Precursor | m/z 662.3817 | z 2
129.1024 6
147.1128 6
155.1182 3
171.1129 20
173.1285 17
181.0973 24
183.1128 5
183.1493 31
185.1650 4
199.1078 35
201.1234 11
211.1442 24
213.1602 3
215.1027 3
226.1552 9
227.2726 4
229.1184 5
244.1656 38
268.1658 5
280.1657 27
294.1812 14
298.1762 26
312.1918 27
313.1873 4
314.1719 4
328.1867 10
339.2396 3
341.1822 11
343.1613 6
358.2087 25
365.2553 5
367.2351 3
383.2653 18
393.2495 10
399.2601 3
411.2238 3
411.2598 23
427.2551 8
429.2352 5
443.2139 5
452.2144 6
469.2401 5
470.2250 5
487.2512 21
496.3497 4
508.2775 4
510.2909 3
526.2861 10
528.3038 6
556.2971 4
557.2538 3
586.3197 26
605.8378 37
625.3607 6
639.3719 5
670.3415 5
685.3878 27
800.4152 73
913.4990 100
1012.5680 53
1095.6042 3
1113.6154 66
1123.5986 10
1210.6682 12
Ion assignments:
* 147.1128 = y1
* 244.1656 = y2
* 358.2087 = y3
* 487.2512 = y4
* 586.3197 = y5
* 685.3878 = y6
* 800.4152 = y7
* 913.4990 = y8
* 1012.5680 = y9
* 1113.6154 = y10
* 1210.6682 = y11
* 605.8378 = y11(2+)
* 211.1442 = b2
* 312.1918 = b3
* 411.2598 = b4
* 639.3719 = b6
* 129.1024 = y1-H2O
* 226.1552 = y2-H2O
* 341.1822 = y3-NH3
* 469.2401 = y4-H2O
* 470.2250 = y4-NH3
* 1095.6042 = y10-H2O
* 294.1812 = b3-H2O
* 393.2495 = b4-H2O
* 183.1493 = a2
* 383.2653 = a4
* 171.1129 = internal-PT-CO
* 173.1285 = internal-TV-CO
* 181.0973 = internal-PT-H2O
* 183.1128 = internal-TV-H2O
* 185.1650 = internal-VL-CO
* 199.1078 = internal-PT
* 201.1234 = internal-TV
* 213.1602 = internal-VL
* 215.1027 = internal-DV
* 229.1184 = internal-LD
* 280.1657 = internal-PTV-H2O
* 298.1762 = internal-PTV
* 314.1719 = internal-DVV
* 328.1867 = internal-VLD
* 343.1613 = internal-VEN
* 427.2551 = internal-VLDV
* 429.2352 = internal-TVLD
* 443.2139 = internal-DVVE
* 526.2861 = internal-PTVLD
Rank 1: LPTVLDVVENPK (prob. 99%)
Modified residues: none
Chemical formula: C60H102N14O19
Calculated mass: 1322.7446 Da
Share of listed intensity explained: 91%
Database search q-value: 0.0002
Observed mass: 1322.749 Da

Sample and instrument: Enzyme: trypsin. Fragmentation: HCD.